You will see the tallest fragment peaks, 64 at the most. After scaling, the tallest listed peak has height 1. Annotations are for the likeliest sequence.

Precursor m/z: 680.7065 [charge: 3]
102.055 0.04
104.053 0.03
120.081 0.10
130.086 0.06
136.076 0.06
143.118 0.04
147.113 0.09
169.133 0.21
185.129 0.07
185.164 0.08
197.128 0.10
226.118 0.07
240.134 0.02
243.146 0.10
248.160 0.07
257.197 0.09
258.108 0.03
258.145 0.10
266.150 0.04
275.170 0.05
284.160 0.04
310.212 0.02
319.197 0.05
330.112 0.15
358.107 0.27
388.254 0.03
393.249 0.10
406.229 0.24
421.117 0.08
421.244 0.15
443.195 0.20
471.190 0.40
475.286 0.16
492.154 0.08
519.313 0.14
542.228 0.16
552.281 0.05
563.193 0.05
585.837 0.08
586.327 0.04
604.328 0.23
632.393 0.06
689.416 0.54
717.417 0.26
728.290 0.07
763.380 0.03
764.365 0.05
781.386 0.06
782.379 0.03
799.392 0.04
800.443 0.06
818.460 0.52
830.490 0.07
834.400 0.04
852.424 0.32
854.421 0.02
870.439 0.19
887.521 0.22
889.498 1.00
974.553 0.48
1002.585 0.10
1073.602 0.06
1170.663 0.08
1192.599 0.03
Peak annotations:
* 147.113 = y1
* 275.170 = y2
* 388.254 = y3
* 475.286 = y4
* 604.328 = y5
* 717.417 = y6
* 830.490 = y7
* 887.521 = y8
* 974.553 = y9
* 1073.602 = y10
* 1170.663 = y11
* 585.837 = y11(2+)
* 226.118 = b2
* 799.392 = b7
* 870.439 = b8
* 130.086 = y1-NH3
* 258.145 = y2-NH3
* 586.327 = y5-H2O
* 421.244 = b4-NH3
* 552.281 = b5-NH3
* 781.386 = b7-H2O
* 782.379 = b7-NH3
* 852.424 = b8-H2O
* 1192.599 = b12-H2O
* 266.150 = PVS-H2O internal
* 284.160 = PVS internal
* 310.212 = PLV internal
* 102.055 = immonium E
* 104.053 = immonium M
Peptide matches:
1. QPLVMETAPVSGLLESLQK | 99%
PTMs: none
Calculated monoisotopic mass: 2039.0973 Da
Error: +0.2 ppm
Protein match: Dynein heavy chain at 62B (Dhc62B, Q7KVA7)
Location: 971-989
Measured neutral mass: 2039.098 Da
Residues the ladder does not order: Q1-P2, L3-T7

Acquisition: Sampled organism(s): Drosophila melanogaster. Conditions of this sample: strain: w1118; material: sperm from seminal vesicles; time: 7 days old; medium: cornmeal medium. Enzyme: trypsin. The experiment used Q Exactive as its mass spectrometer.